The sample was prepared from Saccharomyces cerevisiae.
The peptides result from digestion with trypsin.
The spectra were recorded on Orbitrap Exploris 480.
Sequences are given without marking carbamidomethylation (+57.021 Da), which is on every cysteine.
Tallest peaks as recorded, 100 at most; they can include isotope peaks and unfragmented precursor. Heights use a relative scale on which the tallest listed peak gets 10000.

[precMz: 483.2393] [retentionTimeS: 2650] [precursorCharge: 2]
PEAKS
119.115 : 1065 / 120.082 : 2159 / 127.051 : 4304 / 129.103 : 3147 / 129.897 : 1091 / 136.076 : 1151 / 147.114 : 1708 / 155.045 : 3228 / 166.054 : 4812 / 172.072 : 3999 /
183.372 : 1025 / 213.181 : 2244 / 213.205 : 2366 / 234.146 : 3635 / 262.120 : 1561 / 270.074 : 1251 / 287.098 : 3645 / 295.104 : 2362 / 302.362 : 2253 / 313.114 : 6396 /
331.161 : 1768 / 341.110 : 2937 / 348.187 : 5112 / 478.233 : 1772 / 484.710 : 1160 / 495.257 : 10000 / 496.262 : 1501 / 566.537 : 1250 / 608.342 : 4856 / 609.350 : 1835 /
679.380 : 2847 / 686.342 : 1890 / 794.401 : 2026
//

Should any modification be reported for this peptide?
None.

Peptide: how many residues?
It has 9 residues.

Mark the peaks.
147.114 -> y1; 234.146 -> y2; 348.187 -> y3; 495.257 -> y4; 608.342 -> y5; 679.380 -> y6; 794.401 -> y7; 172.072 -> b2; 287.098 -> b3; 129.103 -> y1-H2O; 331.161 -> y3-NH3; 478.233 -> y4-NH3; 155.045 -> b2-NH3; 270.074 -> b3-NH3; 341.110 -> b4-NH3; 262.120 -> int FN; 120.082 -> F immonium; 496.262 -> y4 isotope; 609.350 -> y5 isotope

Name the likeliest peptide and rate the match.
GNDAIFNSK [99%]